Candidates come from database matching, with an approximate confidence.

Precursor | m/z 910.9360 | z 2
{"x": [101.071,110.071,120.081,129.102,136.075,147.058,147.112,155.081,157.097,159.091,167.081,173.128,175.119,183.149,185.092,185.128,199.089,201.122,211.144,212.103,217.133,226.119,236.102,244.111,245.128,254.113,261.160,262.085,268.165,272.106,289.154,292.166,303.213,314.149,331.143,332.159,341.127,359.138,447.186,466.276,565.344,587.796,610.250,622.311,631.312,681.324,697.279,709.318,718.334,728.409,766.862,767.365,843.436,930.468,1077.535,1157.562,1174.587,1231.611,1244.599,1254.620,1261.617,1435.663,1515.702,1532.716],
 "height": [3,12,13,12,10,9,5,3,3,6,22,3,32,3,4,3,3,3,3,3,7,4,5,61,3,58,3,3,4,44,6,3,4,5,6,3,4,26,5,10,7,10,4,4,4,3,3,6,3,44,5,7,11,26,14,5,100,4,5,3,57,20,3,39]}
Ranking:
#1 [Acetyl]-FIPC[Carbamidomethyl]SPFSDYVYKR | firm, 99%
Modifications: acetylation on the N-terminus and carbamidomethylation on C4 | Theoretical neutral mass: 1819.8603 Da | Matched intensity: 53% | Bonds covered: 10 of 13 | Source protein: Dihydropyrimidinase-related protein 3 (DPYSL3, Q14195) | Protein positions: 468-481 | Taxon: Homo sapiens | Observed mass: 1819.857 Da | Residues whose order the peaks leave open: F1-C4
Identified fragments:
y1 175.119
y2 303.213
y3 466.276
y4 565.344
y5 728.409
y6 843.436
y7 930.468
y8 1077.535
y9 1174.587
y9++ 587.796
y10 1261.617
y10++ 631.312
y9-NH3 1157.562
y10-NH3 1244.599
y10-H2O++ 622.311
int(SP-CO) 157.097
int(SP-H2O) 167.081
int(IP-CO) 183.149
int(SP) 185.092
int(IP) 211.144
int(PF-CO) 217.133
int(PF) 245.128
int(YK) 292.166
int(SPF-H2O) 314.149
int(SPF) 332.159
int(PFSD) 447.186
int(PFSDY) 610.250
int(PFSDYV) 709.318
imm. F 120.081
imm. Y 136.075

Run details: Organism of origin: Homo sapiens. Recorded for this sample: clinical group: histologically normal; time: fetal; material: brain; extract: SDS-PAGE gel protein fractionation; method: gel fractionation, LTQ Orbitrap Velos; fraction: 12. Digestion was done with trypsin. Fragmentation: HCD.